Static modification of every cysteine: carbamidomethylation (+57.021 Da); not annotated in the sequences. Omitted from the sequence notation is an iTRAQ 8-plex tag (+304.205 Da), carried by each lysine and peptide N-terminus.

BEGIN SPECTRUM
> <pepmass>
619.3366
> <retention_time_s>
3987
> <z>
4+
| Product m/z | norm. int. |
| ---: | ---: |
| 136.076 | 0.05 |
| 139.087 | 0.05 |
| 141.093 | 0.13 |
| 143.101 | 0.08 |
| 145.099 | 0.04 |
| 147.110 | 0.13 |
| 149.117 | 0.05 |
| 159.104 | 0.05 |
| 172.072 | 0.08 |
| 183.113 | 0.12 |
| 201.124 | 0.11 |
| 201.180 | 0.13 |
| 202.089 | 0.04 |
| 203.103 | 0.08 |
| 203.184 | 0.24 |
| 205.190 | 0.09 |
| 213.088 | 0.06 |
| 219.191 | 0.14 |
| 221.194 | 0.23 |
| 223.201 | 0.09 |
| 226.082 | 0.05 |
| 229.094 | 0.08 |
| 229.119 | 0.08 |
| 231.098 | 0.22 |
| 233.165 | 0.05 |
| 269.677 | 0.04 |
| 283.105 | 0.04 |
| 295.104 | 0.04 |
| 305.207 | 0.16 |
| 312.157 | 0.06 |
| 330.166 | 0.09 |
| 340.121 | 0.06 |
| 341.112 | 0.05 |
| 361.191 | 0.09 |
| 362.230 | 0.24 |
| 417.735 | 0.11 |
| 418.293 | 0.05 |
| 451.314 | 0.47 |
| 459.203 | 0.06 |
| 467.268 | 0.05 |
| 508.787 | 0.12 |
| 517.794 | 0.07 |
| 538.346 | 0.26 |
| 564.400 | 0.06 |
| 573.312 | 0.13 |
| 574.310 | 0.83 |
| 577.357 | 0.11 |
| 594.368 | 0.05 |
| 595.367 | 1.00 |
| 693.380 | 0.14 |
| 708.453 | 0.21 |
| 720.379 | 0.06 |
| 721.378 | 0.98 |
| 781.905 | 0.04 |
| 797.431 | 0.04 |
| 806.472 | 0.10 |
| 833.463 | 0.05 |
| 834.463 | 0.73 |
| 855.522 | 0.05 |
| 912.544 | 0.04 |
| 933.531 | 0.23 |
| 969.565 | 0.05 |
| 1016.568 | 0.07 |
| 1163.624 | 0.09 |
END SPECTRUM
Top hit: GPDFLVTEVENGGFLGSK (firm)
PTMs: only the fixed ones | Formula: C98[13C]14H176N26[15N]2O34 | Calculated mass: 2473.3314 Da | Share of listed intensity explained: 69% | Bond coverage: 13 of 17 | Protein match: Pyruvate kinase (PKM, A0A0B8S031) | Species: Sus scrofa | Order taken from the database: P2-D3, T7-E8, V9-N11
Fragment assignments: 595.367: y3; 721.378: b4; 574.310: b3; 834.463: b5; 451.314: y1; 538.346: y2; 362.230: b1; 933.531: b6; 231.098: int. TE; 708.453: y4; 693.380: a4; 183.113: int. VT-H2O; 577.357: y3-H2O; 201.124: int. VT; 806.472: a5; 330.166: int. VTE; 1163.624: b8; 229.094: int. NGG; 229.119: int. EV; 203.103: int. TE-CO; 172.072: int. NG; 1016.568: b7-H2O; 213.088: int. PD; 459.203: int. TEVE; 855.522: y5; 969.565: y7; 269.677: y2++; 912.544: y6

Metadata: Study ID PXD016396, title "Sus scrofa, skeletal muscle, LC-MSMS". The sample was sourced from Sus scrofa domesticus. Experimental condition: run type: fraction series; strain: Duroc x Landrace x Large White crossbred; material: longissimus dorsi skeletal muscle; multiplexed diets: control (1.31% lysine), lysine deficiency (0.83% lysine), lysine rescue, pooled reference; fraction: 14. The protease here was trypsin. Fragment spectra were generated by HCD and measured on Orbitrap Fusion.